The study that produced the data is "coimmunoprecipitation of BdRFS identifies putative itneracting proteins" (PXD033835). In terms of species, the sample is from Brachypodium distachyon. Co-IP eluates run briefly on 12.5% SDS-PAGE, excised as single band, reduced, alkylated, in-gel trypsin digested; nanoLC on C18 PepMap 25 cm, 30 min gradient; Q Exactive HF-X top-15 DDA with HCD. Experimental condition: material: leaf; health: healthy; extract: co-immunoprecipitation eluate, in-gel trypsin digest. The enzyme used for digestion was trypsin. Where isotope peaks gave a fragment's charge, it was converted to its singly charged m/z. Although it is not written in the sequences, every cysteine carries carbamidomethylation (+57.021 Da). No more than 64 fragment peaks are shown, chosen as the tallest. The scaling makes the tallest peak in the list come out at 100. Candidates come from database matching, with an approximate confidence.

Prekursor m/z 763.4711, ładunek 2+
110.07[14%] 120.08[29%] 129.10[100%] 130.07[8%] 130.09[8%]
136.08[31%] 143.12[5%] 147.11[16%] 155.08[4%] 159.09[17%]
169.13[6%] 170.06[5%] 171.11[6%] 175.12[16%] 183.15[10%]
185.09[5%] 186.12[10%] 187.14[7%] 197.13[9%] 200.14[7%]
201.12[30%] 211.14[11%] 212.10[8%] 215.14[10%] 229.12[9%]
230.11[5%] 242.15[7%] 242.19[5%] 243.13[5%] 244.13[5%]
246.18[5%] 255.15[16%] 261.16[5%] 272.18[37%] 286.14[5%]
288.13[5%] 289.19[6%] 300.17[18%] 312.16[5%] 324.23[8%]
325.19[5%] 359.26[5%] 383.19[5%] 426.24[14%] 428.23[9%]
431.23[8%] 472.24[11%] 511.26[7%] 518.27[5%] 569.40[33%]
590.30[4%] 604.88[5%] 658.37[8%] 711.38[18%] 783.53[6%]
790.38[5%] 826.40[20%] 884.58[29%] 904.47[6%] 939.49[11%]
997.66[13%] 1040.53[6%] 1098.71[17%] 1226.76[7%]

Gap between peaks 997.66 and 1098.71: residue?
The gap amounts to 101.05; the matching residue is threonine (T) at residue mass 101.05.

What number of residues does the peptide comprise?
It has 13 residues.

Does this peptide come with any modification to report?
No.

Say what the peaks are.
129.10 y1-H2O+ | 272.18 a2+ | 569.40 y5+ | 884.58 y8+ | 300.17 b2+ | 159.09 immonium W | 1098.71 y10+ | 147.11 y1+ | 997.66 y9+ | 428.23 b3+ | 324.23 int. LPI | 130.09 y1-NH3+ | 511.26 b4-H2O+ | 783.53 y7+ | 604.88 y11-H2O++ | 246.18 y2+ | 359.26 y3+

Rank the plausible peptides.
WLQTITTLPILVK
How sure: 99%
Other candidates: none